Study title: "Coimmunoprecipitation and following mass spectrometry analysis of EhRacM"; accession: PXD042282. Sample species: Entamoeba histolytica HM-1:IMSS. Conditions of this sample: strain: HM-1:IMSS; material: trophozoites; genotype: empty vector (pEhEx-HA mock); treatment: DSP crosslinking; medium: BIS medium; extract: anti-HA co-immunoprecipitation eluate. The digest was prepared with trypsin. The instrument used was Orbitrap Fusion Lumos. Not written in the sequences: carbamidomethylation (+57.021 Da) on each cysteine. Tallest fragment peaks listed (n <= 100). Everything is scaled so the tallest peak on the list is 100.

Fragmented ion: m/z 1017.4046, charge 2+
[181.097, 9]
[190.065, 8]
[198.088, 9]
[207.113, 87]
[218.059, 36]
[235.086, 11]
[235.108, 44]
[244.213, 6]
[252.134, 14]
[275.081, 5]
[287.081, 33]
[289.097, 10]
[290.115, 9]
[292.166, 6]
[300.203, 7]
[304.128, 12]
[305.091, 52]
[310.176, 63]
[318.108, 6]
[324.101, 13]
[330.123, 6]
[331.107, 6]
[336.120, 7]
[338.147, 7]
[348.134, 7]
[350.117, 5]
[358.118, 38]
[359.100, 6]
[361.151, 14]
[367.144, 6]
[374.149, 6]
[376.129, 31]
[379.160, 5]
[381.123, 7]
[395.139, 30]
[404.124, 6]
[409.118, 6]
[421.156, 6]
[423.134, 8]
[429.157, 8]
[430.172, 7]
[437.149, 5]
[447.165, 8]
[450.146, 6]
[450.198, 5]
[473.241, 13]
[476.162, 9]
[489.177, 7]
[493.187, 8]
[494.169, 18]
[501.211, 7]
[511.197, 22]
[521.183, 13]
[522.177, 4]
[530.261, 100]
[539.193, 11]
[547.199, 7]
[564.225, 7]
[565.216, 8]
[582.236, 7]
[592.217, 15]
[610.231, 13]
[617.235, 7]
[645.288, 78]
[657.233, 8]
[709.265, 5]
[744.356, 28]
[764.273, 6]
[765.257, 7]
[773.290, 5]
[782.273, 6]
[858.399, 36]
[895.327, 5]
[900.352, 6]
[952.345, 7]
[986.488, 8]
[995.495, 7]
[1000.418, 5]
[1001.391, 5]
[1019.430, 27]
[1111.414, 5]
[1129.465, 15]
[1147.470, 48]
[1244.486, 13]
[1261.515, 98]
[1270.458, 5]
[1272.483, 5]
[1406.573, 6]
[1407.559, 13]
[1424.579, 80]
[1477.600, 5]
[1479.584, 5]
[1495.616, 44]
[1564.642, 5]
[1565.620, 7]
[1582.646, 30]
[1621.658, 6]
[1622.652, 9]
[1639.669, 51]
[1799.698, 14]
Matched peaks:
y4: 530.26
y10: 1261.52
a2: 207.11
y11: 1424.58
y5: 645.29
y2: 310.18
internal CGS: 305.09
y14: 1639.67
y9: 1147.47
y12: 1495.62
b2: 235.11
y7: 858.40
internal CG: 218.06
internal CGS-H2O: 287.08
internal CGSA: 376.13
b3: 395.14
y13: 1582.65
y6: 744.36
a5: 511.20
b6-H2O: 592.22
y9-H2O: 1129.47
y15: 1799.70
b6: 610.23
y11-NH3: 1407.56
internal YC: 324.10
y10-NH3: 1244.49
y3: 473.24
b5-H2O: 521.18
b5: 539.19
y14-NH3: 1622.65
internal CG-CO: 190.07
internal YCG: 381.12
internal DGY: 336.12
y13-NH3: 1565.62
a6: 582.24
internal CNVD: 489.18
internal NEC: 404.12
internal CNV: 374.15
a3: 367.14
y11-H2O: 1406.57
y2-H2O: 292.17
y14-H2O: 1621.66
y15++: 900.35
internal GSAY: 379.16
internal CN: 275.08
y13-H2O: 1564.64
y12-H2O: 1477.60
b7: 773.29
y8-H2O: 1000.42
Shortlist:
- AYCGSAYNECNVDGYYK (0.99)
Chemical formula: C87H120N22O31S2
Calculated monoisotopic mass: 2032.7931 Da
Precursor error: +0.7 ppm
Intensity explained: 74%
Bonds covered: 13 of 16
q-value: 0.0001
Protein match: Galactose-inhibitable lectin small subunit, putative (EHI_159870, B1N2V4)
Taxon: Entamoeba histolytica
Measured neutral mass: 2032.795 Da
Order not shown by the fragments: A1-Y2, E9-C10, Y16-K17